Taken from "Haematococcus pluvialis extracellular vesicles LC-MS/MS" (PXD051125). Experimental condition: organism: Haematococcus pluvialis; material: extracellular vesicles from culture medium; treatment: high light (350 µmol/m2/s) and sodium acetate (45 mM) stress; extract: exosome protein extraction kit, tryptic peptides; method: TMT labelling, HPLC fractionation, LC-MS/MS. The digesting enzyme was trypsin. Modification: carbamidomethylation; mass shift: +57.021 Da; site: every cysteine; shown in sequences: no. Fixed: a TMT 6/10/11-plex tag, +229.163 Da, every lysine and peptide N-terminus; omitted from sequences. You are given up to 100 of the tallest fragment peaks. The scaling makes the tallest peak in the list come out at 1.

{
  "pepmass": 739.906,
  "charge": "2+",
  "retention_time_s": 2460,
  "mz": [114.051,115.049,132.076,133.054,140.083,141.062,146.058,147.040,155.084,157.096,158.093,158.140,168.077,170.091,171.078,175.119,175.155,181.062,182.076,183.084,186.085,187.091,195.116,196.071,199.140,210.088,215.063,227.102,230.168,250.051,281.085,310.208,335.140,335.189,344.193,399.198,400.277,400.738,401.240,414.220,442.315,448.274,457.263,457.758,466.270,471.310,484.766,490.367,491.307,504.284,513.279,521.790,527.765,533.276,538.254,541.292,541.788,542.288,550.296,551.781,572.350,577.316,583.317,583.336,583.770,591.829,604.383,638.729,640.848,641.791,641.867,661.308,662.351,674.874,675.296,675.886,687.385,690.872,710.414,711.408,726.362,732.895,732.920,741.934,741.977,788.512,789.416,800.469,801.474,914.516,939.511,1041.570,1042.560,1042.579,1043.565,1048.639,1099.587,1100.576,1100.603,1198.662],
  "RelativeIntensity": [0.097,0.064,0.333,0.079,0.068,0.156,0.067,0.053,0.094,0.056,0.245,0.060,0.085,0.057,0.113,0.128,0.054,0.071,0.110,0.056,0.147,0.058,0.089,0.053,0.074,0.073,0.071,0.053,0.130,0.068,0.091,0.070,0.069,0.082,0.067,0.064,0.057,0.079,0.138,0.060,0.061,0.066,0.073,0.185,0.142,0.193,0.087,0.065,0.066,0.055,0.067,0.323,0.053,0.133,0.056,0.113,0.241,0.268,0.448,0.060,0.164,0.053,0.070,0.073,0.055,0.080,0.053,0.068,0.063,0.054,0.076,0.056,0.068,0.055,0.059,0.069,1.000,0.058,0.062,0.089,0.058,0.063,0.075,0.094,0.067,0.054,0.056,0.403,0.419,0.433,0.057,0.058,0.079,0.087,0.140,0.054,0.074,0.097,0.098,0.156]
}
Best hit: VAATDLNQGVVY, almost certain
Modifications: only the fixed ones
Molecular formula: C63[13C]4H108N15[15N]O21
Explained intensity: 28%
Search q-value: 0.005
Measured neutral mass: 1477.797 Da
Cleavage: one end was not made by the enzyme
Order taken from the database: V1-A2, V11-Y12
Ions assigned: {"b2": 400.28, "b3": 471.31, "b4": 572.35, "b5": 687.39, "b6": 800.47, "b7": 914.52, "b8": 1042.58, "b9": 1099.59, "b10": 1198.66, "internal NQGV": 399.20, "intact tag": 230.17, "b6 M+1": 801.47}